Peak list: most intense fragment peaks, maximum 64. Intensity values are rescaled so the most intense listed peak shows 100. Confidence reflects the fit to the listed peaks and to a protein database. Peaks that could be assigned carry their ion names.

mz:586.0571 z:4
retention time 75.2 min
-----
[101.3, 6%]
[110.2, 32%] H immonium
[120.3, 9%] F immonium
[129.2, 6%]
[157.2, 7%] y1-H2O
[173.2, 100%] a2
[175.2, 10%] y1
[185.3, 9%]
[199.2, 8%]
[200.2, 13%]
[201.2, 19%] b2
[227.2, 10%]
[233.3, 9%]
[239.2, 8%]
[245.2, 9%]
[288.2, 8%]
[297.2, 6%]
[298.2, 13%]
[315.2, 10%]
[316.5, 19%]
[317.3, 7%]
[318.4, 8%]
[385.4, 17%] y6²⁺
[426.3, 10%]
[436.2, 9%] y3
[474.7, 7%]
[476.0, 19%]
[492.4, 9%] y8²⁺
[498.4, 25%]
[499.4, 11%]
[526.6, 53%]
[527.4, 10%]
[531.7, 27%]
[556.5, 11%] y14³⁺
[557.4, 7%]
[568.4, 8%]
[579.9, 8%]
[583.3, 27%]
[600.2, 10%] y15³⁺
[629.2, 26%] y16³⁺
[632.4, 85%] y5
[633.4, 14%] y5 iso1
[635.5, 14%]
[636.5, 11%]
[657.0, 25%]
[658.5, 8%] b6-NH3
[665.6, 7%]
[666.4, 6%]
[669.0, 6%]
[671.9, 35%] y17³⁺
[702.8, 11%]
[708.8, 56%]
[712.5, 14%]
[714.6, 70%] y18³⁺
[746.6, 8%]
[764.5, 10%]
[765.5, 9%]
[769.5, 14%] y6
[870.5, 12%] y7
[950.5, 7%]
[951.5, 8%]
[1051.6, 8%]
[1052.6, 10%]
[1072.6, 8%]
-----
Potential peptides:
- SIQQSMLRDDAILTHPVFNR, very high, 99%
Modifications: none | Molecular formula: C101H165N31O31S | Monoisotopic mass: 2340.2008 Da | Error: -0.7 ppm | Share of listed intensity explained: 46% | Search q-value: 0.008 | Measured neutral mass: 2340.199 Da

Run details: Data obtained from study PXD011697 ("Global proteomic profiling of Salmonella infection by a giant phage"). Sample organism: Salmonella phage SPN3US. The sample: material: cells; medium: M9CA medium with glucose. The protein sample was treated with trypsin for digestion. Acquisition was done on Orbitrap Fusion Lumos. Fragments were measured at unit resolution, so match them within 0.5 m/z.